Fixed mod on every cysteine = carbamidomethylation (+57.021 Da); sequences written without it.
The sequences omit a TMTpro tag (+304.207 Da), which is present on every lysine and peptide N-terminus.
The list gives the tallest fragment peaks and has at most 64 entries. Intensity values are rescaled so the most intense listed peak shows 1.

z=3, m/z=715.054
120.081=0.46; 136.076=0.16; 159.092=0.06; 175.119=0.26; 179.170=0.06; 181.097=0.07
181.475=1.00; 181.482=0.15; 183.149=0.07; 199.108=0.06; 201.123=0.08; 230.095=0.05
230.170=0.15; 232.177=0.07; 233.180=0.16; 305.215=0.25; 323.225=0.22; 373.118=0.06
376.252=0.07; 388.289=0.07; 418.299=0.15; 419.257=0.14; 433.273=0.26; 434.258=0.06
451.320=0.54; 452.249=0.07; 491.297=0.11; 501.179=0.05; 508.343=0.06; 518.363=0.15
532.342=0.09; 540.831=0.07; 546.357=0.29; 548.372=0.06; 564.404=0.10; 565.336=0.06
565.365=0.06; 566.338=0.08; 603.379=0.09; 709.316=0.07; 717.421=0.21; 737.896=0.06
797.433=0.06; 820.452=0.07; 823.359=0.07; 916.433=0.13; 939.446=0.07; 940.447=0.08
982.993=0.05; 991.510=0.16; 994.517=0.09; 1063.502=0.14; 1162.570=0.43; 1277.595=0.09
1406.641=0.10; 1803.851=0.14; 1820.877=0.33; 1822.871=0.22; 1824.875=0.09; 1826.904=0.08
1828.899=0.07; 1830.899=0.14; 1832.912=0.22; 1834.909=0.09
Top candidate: KEDVFSCFSFLR
ID confidence: confident, 99%
Alternative assignments: none close
Calculated monoisotopic mass: 2142.1429 Da; Explained intensity: 22%; Bonds covered: 7 of 11; Measured neutral mass: 2142.140 Da; Order taken from the database: S6-C7, F8-L11
Annotation: immonium F = 120.081; y_9 = 1162.570; y_1 = 175.119; whole tag = 305.215; y_8 = 1063.502; y_7 = 916.433; b_3^2 = 491.297; y_11 = 1406.641; y_10 = 1277.595; b_4^2 = 540.831; b_7^2 = 737.896

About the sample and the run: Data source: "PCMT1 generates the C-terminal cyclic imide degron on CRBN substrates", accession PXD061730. The study's record names Homo sapiens and Mus musculus. Conditions of this sample: run type: fraction series; material: hippocampus; tmt channels: wild type and Crbn knockout mice (4 each); fraction: 7. Digest: trypsin. Spectra were acquired by HCD fragmentation; the instrument was Orbitrap Eclipse.